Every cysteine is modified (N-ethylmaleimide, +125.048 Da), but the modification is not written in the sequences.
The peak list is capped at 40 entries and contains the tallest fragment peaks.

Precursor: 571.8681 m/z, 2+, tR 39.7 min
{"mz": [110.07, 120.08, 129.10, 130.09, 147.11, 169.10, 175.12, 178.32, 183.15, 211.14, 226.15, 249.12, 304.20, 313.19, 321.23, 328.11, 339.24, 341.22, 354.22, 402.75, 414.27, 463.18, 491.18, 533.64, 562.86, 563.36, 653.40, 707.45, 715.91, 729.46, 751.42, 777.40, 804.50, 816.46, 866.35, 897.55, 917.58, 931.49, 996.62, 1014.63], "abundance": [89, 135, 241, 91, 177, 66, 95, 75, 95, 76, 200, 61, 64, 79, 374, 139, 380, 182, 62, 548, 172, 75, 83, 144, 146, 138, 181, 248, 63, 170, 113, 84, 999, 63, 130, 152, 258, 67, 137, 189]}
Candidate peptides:
1. KPLPPPVPAVK (99%)
Mods: none
Molecular formula: C56H95N13O12
Error: -0.6 ppm
Explained intensity: 72%
Cleavages seen: 7 of 10
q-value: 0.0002
Neutral mass: 1141.722 Da
Identified fragments: y8 at 804.50; y8^2 at 402.75; b3 at 339.24; b3-H2O at 321.23; y9 at 917.58; y7 at 707.45; y1-H2O at 129.10; b2 at 226.15; y10 at 1014.63; y1 at 147.11; y4 at 414.27; b7 at 729.46; b9 at 897.55; parent-H2O^2 at 562.86; parent-NH3^2 at 563.36; b10 at 996.62; internal-PL-CO at 183.15; y1-NH3 at 130.09; internal-PL at 211.14; internal-PA at 169.10; y7^2 at 354.22

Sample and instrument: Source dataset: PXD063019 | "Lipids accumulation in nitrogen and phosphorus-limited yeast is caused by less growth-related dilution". Species in the dataset: Yarrowia lipolytica and Rhodotorula toruloides. Experimental condition: strain: IFO0880; material: cells; method: label-free data-dependent acquisition, Orbitrap Fusion Lumos. Digest: trypsin. Note that fragmentation was by HCD.